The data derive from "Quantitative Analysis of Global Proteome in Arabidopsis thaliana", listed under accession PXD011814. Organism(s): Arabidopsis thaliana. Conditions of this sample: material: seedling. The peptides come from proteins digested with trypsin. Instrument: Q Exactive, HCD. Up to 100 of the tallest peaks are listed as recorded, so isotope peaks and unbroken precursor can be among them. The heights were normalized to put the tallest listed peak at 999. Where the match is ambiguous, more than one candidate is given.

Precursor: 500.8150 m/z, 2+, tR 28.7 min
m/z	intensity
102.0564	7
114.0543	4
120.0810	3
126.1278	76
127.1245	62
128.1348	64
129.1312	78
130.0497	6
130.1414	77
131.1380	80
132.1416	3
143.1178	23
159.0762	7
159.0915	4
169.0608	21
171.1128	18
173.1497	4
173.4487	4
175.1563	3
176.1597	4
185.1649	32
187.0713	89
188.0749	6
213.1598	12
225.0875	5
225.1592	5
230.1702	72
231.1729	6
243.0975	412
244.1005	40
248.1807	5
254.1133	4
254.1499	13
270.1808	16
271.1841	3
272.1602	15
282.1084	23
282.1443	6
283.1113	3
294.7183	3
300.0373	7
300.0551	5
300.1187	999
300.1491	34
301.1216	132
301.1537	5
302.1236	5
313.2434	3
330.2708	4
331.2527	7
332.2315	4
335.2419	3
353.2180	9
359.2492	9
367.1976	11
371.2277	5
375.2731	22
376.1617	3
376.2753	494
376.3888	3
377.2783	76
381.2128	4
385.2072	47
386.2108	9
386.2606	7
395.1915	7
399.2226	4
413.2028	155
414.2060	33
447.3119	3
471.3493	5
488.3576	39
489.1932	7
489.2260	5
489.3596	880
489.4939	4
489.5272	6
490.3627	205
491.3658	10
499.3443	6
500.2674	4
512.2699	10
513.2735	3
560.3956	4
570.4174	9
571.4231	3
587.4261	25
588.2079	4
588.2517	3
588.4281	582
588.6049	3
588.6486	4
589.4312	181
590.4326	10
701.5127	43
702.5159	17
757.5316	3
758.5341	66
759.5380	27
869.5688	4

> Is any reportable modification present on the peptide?
Affirmative: acetylation on the N-terminus and a TMT 6/10/11-plex tag on K7.

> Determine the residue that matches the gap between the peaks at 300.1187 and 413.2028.
The gap equals 113.0841 and corresponds to leucine or isoleucine (L/I), which has a residue mass of 113.0841.

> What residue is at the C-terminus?
The residue is lysine (K).

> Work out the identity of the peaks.
376.2753	y(1)
489.3596	y(2)
588.4281	y(3)
701.5127	y(4)
758.5341	y(5)
114.0543	b(1)
243.0975	b(2)
300.1187	b(3)
413.2028	b(4)
512.2699	b(5)
359.2492	y(1)-NH3
471.3493	y(2)-H2O
570.4174	y(3)-H2O
869.5688	y(6)-H2O
225.0875	b(2)-H2O
282.1084	b(3)-H2O
395.1915	b(4)-H2O
385.2072	a(4)
143.1178	int GL-CO
159.0762	int EG-CO
169.0608	int EG-H2O
171.1128	int GL
185.1649	int LV-CO
187.0713	int EG
213.1598	int LV
270.1808	int GLV
399.2226	int EGLV
102.0564	imm(E)
230.1702	intact tag
126.1278	reporter
127.1245	reporter
128.1348	reporter
129.1312	reporter
130.1414	reporter
131.1380	reporter
132.1416	reporter iso1
188.0749	int EG iso1
231.1729	intact tag iso1
244.1005	b(2) iso1
271.1841	int GLV iso1
283.1113	b(3)-H2O iso1
301.1216	b(3) iso1
302.1236	b(3) iso2
377.2783	y(1) iso1
386.2108	a(4) iso1
414.2060	b(4) iso1
490.3627	y(2) iso1
491.3658	y(2) iso2
513.2735	b(5) iso1
571.4231	y(3)-H2O iso1
589.4312	y(3) iso1
590.4326	y(3) iso2
702.5159	y(4) iso1
759.5380	y(5) iso1

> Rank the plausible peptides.
1. [Acetyl]-AEGLVLK[TMT6plex]: confident

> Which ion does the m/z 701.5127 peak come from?
The peak at m/z 701.5127 comes from y(4), that is, the last 4 residues (LVLK), charge 1+.